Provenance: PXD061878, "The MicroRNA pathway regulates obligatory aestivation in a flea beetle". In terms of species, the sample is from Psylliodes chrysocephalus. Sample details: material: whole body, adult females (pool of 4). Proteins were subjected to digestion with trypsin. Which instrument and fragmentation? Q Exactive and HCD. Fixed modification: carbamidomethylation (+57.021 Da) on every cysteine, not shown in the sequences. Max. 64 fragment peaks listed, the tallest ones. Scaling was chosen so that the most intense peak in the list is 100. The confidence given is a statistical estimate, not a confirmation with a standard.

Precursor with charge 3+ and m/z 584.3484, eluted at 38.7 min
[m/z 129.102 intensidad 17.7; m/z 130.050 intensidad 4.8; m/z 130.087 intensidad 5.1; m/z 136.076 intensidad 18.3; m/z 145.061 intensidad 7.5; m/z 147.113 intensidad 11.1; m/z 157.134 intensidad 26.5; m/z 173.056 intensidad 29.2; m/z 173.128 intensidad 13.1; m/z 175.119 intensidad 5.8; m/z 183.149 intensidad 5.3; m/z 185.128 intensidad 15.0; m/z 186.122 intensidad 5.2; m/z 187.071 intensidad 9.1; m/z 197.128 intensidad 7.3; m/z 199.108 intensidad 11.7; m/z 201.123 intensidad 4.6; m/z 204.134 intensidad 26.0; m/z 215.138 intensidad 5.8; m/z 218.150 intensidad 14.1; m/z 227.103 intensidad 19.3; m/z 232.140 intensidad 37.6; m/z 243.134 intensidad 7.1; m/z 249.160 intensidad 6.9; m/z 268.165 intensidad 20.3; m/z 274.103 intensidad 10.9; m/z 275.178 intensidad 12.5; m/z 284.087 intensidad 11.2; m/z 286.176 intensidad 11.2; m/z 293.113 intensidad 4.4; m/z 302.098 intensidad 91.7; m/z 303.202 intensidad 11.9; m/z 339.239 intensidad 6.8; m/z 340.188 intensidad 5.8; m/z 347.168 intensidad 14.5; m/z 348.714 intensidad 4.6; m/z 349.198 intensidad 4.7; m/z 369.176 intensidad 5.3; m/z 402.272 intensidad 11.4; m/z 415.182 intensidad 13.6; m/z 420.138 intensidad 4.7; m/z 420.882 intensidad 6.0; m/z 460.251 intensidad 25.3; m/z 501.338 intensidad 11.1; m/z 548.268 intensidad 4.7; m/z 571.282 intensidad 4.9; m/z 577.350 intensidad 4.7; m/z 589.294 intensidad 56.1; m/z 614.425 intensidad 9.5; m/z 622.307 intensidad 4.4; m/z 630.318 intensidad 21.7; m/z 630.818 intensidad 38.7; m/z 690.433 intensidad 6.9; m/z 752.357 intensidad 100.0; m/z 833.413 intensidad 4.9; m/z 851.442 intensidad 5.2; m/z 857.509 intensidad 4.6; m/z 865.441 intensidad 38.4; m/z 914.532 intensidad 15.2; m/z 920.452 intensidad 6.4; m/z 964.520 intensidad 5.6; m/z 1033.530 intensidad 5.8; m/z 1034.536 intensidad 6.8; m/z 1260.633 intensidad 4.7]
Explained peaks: y1-H2O 129.102, y1-NH3 130.087, y1 147.113, y2-H2O 186.122, y2 204.134, y3-NH3 286.176, y3 303.202, b3-H2O 349.198, y4 402.272, y5 501.338, b5 577.350, y6 614.425, b6 690.433, y9 857.509, y10 914.532
Possible identities: {"TKHPILFGGGELVVVGK": 0.90}
PTMs: none | Elemental formula: C82H135N21O21 | Precursor error: +5.3 ppm | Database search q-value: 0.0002 | Protein's organism: Psylliodes chrysocephalus | Neutral mass: 1750.023 Da
Probable second peptide in the scan: DGELYELDGR, charge 2, m/z 583.77; its peaks: b2 173.056, y1 175.119, y2 232.140, b3 302.098, y3 347.168, b4 415.182, y4 460.251, y5 589.294, y6 752.357, y7 865.441